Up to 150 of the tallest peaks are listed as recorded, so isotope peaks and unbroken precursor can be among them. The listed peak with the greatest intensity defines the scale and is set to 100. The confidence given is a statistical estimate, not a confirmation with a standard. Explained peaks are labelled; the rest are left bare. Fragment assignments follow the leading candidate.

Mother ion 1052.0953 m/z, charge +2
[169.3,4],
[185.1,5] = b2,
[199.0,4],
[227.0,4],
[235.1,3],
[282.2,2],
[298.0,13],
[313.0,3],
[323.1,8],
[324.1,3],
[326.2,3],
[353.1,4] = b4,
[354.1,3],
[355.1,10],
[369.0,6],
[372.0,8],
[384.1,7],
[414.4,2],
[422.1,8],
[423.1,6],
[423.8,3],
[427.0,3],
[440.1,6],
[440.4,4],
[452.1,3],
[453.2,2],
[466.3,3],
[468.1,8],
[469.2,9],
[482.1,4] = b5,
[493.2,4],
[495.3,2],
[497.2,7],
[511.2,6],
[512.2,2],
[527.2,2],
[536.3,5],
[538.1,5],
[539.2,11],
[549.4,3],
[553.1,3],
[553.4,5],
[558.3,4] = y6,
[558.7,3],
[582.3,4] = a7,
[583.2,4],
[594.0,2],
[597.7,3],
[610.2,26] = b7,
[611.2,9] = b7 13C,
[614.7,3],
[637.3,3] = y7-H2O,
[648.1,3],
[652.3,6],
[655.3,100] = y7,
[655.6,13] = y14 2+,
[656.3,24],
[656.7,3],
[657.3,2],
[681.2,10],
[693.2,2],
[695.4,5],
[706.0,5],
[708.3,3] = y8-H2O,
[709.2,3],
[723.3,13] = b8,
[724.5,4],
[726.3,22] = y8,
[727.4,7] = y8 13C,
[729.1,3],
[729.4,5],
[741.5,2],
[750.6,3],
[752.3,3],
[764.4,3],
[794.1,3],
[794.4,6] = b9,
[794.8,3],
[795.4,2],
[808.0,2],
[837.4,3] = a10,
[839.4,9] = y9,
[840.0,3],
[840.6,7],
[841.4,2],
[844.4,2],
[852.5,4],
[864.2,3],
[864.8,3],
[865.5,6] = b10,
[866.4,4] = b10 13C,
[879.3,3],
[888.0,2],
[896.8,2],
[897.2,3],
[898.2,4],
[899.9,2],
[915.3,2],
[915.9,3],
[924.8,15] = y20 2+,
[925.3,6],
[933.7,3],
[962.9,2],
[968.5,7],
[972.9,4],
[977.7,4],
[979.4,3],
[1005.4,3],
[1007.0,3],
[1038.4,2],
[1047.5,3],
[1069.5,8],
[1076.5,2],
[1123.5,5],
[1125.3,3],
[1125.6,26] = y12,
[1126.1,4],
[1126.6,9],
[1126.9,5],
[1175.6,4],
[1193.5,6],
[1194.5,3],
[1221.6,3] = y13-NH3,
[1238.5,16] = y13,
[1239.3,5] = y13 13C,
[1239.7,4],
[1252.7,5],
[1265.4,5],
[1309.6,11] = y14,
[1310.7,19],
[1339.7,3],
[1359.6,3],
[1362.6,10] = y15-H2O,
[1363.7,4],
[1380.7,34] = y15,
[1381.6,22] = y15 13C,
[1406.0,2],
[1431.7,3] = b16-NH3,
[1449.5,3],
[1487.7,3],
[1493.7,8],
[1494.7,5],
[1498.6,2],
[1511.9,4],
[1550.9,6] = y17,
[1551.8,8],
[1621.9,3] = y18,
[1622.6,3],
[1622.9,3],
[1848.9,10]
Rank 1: IAAPEAGIAALGTQLAPGPAVSK (high)
Chemical formula: C94H159N25O29; Explained intensity: 43%; Bonds covered: 14 of 22; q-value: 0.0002; Protein: Hydrogenase maturation factor HypB (hypB, P31902); Protein positions: 337-359; Taxon: Cupriavidus necator; Measured neutral mass: 2102.176 Da; Order not shown by the fragments: I1-A2, G12-Q14, G18-K23

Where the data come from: The biological material was derived from Cupriavidus necator H16. Conditions of this sample: strain: H16 (ATCC 17699); material: cell pellet; medium: defined minimal medium DSM 55 modified. Proteins were subjected to digestion with trypsin. Instrument of acquisition: Orbitrap Fusion Lumos. Fragments were measured at unit resolution, so match them within 0.5 m/z.